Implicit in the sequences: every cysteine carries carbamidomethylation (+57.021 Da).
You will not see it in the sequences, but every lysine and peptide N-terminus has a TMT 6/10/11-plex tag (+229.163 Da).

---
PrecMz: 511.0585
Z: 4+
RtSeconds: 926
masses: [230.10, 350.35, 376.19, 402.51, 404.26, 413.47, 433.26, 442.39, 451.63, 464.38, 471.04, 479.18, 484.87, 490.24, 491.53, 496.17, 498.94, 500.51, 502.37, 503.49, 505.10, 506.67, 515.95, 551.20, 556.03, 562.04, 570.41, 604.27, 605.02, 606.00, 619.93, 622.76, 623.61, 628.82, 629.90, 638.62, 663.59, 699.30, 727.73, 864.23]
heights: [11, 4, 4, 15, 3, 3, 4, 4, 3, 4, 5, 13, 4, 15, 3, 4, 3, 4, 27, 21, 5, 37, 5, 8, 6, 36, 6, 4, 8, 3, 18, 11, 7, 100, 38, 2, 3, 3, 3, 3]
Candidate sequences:
1. KSEVQAHSPSRK, very strong
Mods: only the fixed ones
Calculated monoisotopic mass: 2040.2049 Da
Explained intensity: 12%
Bonds covered: 5 of 11
From protein: Microtubule-associated protein 2 (Map2, P20357)
Residues: 1478-1489
Fragment ions:
m/z 376.19: y1
m/z 471.04: y6++
m/z 570.41: y8++
m/z 515.95: b5++
m/z 663.59: b8++
m/z 402.51: b3++ or y5++
m/z 619.93: y9++ or b7++

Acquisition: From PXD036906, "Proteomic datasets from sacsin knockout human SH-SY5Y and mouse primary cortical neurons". Sample organism: Mus musculus. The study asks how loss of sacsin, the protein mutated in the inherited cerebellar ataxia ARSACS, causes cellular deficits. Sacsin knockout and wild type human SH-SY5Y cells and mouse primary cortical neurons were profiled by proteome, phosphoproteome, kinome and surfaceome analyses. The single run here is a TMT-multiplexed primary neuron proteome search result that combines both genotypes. Enzyme: trypsin. Fragmentation by CID. Low-resolution MS/MS; allow 0.5 m/z on fragment masses.